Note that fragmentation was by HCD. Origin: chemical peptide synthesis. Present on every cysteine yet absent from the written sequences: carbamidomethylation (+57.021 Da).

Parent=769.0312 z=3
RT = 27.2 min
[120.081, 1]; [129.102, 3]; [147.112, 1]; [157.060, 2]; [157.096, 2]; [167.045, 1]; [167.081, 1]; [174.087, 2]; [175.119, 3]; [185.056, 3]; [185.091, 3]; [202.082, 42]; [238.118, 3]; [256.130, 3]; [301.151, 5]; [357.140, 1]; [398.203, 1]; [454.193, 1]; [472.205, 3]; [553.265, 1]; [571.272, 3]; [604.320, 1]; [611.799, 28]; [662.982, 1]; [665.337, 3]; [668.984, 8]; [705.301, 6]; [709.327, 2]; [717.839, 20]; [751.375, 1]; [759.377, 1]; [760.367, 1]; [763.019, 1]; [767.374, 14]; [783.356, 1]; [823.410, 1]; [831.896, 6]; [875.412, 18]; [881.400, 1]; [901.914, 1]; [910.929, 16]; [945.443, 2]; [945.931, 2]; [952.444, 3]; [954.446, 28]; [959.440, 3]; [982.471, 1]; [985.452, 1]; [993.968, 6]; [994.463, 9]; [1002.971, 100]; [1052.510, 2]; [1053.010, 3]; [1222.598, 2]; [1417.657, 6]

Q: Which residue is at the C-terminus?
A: Arginine, symbol R.

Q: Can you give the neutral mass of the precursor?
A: The calculation (m/z − 1.00728) × 3 returns 2304.072 Da.

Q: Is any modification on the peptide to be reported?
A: Modifications to report: none.

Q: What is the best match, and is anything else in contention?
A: SNVPSASEVPDNRASEASQGFR, almost certain

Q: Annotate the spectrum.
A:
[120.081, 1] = immonium F; [129.102, 3] = ?; [147.112, 1] = ?; [157.060, 2] = ?; [157.096, 2] = int. PS-CO; [167.045, 1] = ?; [167.081, 1] = int. PS-H2O; [174.087, 2] = a2; [175.119, 3] = y1; [185.056, 3] = b2-NH3; [185.091, 3] = int. PS; [202.082, 42] = b2; [238.118, 3] = int. PSA-H2O; [256.130, 3] = int. PSA; [301.151, 5] = b3; [357.140, 1] = ?; [398.203, 1] = b4; [454.193, 1] = ?; [472.205, 3] = int. PSASE; [553.265, 1] = ?; [571.272, 3] = int. PSASEV; [604.320, 1] = ?; [611.799, 28] = y11++; [662.982, 1] = ?; [665.337, 3] = y6; [668.984, 8] = y19+++; [705.301, 6] = ?; [709.327, 2] = y13-NH3++; [717.839, 20] = y13++; [751.375, 1] = ?; [759.377, 1] = ?; [760.367, 1] = ?; [763.019, 1] = ?; [767.374, 14] = y14++; [783.356, 1] = ?; [823.410, 1] = ?; [831.896, 6] = y15++; [875.412, 18] = y16++; [881.400, 1] = ?; [901.914, 1] = ?; [910.929, 16] = y17++; [945.443, 2] = y18-H2O++; [945.931, 2] = y18-NH3++; [952.444, 3] = y9; [954.446, 28] = y18++; [959.440, 3] = ?; [982.471, 1] = ?; [985.452, 1] = ?; [993.968, 6] = y19-H2O++; [994.463, 9] = y19-NH3++; [1002.971, 100] = y19++; [1052.510, 2] = y20++; [1053.010, 3] = y20++ iso1; [1222.598, 2] = y11; [1417.657, 6] = y13-NH3